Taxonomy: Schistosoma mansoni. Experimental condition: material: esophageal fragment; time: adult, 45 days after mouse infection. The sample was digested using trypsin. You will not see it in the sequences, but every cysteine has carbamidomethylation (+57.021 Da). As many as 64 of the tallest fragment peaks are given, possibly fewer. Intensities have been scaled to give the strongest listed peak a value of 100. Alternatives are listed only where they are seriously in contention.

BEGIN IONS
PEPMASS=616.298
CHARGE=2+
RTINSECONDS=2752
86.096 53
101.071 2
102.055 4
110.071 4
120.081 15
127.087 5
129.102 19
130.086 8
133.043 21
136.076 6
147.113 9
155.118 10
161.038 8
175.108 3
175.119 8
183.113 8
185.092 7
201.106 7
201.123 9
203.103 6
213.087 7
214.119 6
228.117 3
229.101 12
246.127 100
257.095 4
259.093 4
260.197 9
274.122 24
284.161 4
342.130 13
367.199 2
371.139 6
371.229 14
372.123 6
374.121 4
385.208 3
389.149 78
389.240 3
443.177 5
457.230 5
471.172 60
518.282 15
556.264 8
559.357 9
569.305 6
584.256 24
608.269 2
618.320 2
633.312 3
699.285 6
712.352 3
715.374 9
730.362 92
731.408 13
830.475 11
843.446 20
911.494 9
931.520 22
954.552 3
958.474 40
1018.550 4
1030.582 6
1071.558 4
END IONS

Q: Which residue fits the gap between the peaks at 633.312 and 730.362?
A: Subtraction gives 97.050, which matches the residue mass of proline (P) (97.053).

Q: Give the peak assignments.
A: {"a2": 246.13, "y6": 730.36, "b3": 389.15, "int(PDEE)": 471.17, "imm. L/I": 86.10, "y8": 958.47, "b2": 274.12, "int(PDEEI)": 584.26, "a1": 133.04, "y7": 843.45, "y1-18": 129.10, "y4": 518.28, "y3-18": 371.23, "int(PDE)": 342.13, "y2": 260.20, "y1": 147.11, "y1-17": 130.09, "int(PD-28)": 185.09, "int(PD)": 213.09, "b3-18": 371.14, "y9": 1071.56, "int(EE)": 259.09, "imm. E": 102.06, "int(DEE)": 374.12, "y6-18": 712.35, "y5": 633.31, "y3": 389.24}

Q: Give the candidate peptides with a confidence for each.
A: CLDIPDEEIK (almost certain, 99%)